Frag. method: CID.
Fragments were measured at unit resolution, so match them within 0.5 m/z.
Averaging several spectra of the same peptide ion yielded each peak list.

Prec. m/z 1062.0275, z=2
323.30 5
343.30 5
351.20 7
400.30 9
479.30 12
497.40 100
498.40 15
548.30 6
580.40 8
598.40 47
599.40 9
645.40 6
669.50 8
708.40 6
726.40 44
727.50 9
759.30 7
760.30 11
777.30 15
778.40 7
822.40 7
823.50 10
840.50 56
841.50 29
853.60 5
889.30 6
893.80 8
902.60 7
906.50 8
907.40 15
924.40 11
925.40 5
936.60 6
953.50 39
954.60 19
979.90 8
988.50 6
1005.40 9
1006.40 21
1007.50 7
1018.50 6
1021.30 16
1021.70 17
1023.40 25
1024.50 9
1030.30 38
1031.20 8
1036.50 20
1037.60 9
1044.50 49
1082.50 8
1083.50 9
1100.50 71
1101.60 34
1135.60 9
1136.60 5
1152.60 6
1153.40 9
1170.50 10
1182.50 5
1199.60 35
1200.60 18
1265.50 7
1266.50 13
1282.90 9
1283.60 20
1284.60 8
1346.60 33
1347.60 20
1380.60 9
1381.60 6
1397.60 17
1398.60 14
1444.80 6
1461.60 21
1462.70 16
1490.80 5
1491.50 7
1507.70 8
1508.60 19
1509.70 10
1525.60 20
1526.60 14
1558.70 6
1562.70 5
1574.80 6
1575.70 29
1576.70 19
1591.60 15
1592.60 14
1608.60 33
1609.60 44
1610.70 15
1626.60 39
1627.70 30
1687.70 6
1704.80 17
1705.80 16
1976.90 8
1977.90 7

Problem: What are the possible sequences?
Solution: YGVVENDFVM(ox)LNGATPGPVK
Match confidence: 99%

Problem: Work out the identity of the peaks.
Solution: y3 (343.30), y4 (400.30), y5-H2O (479.30), y5 (497.40), y5 iso1 (498.40), b5 (548.30), y6-H2O (580.40), y6 (598.40), y6 iso1 (599.40), y7 (669.50), y8-H2O (708.40), y8 (726.40), y8 iso1 (727.50), b7-H2O (759.30), b7-NH3 (760.30), b7 (777.30), b7 iso1 (778.40), y9-H2O (822.40), y9 (840.50), y9 iso1 (841.50), y17++ (902.60), b8-NH3 (907.40), b8 (924.40), b8 iso1 (925.40), y10-NH3 (936.60), y10 (953.50), y10 iso1 (954.60), b9-H2O (1005.40), b9-NH3 (1006.40), b9-NH3 iso1 (1007.50), b9 (1023.40), b9 iso1 (1024.50), y11-H2O (1082.50), y11-NH3 (1083.50), y11 (1100.50), y11 iso1 (1101.60), b10-NH3 (1153.40), b10 (1170.50), y12-NH3 (1182.50), y12 (1199.60), y12 iso1 (1200.60), b11-H2O (1265.50), b11-NH3 (1266.50), b11 (1283.60), b11 iso1 (1284.60), y13 (1346.60), y13 iso1 (1347.60), b12-NH3 (1380.60), b12-NH3 iso1 (1381.60), b12 (1397.60), b12 iso1 (1398.60), y14-NH3 (1444.80), y14 (1461.60), y14 iso1 (1462.70), b14-H2O (1507.70), b14-NH3 (1508.60), b14-NH3 iso1 (1509.70), b14 (1525.60), b14 iso1 (1526.60), y15-NH3 (1558.70), y15 (1575.70), y15 iso1 (1576.70), b15-H2O (1608.60), b15 (1626.60), b15 iso1 (1627.70), y16-NH3 (1687.70), y16 (1704.80), y16 iso1 (1705.80), b19 (1976.90), b19 iso1 (1977.90)

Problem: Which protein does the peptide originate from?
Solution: Large ribosomal subunit protein uL3A (rpl301, P40372), residues 314 to 333; the same sequence is also encoded elsewhere (other genes: 1).

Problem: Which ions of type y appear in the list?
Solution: y3, y4, y5, y6, y7, y8, y9, y10, y11, y12, y13, y14, y15, y16 and y17.

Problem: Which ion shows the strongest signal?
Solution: The peak at m/z 497.40 is assigned to y5, which represents the last 5 residues (PGPVK), charge 1+.

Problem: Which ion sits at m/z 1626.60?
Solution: m/z 1626.60 is due to b15, that is, the first 15 residues (YGVVENDFVMLNGAT), charge 1+.